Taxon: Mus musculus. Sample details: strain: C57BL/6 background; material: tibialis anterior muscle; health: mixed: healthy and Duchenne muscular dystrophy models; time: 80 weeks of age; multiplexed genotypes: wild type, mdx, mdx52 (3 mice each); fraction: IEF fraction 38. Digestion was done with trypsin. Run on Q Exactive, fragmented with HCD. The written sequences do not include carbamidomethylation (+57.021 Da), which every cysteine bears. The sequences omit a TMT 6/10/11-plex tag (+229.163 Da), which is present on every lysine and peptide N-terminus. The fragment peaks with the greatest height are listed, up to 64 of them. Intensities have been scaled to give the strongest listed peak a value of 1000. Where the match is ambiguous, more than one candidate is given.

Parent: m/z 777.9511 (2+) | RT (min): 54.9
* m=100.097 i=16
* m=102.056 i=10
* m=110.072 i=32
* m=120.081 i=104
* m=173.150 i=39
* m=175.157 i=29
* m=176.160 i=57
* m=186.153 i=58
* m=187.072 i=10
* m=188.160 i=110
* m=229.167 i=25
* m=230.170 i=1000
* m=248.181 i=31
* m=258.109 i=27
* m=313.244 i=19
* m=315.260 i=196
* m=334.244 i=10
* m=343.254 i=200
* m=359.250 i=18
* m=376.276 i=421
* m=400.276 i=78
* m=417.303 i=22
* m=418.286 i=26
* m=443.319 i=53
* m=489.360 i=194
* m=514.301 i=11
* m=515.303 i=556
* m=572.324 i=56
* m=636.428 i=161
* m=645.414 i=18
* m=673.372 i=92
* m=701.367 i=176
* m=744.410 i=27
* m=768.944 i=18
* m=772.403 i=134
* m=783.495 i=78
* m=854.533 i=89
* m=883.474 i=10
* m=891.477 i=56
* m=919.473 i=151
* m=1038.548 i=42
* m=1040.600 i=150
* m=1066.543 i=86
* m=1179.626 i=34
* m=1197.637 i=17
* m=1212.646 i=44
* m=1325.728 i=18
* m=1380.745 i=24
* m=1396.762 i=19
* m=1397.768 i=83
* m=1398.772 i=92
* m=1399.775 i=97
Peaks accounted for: 376.276 (y1 +K), 489.360 (y2 +L), 636.428 (y3 +F), 783.495 (y4 +F), 854.533 (y5 +A), 1040.600 (y7 +GE), 1212.646 (y9 +GD), 343.254 (b1 +L), 400.276 (b2 +G), 515.303 (b3 +D), 572.324 (b4 +G), 701.367 (b5 +E), 772.403 (b6 +A), 919.473 (b7 +F), 1066.543 (b8 +F), 1179.626 (b9 +L), 359.250 (y1-NH3), 315.260 (a1), 673.372 (a5), 744.410 (a6), 891.477 (a7), 1038.548 (a8), 768.944 (precursor-H2O++), 187.072 (internal GE), 258.109 (internal GEA), 102.056 (Imm-E), 120.081 (Imm-F), 230.170 (tag ion)
Peptide call: LGDGEAFFLK
ID confidence: firm
Precursor mass error: +1.1 ppm; Matched intensity: 82%; Bonds covered: 9 of 9; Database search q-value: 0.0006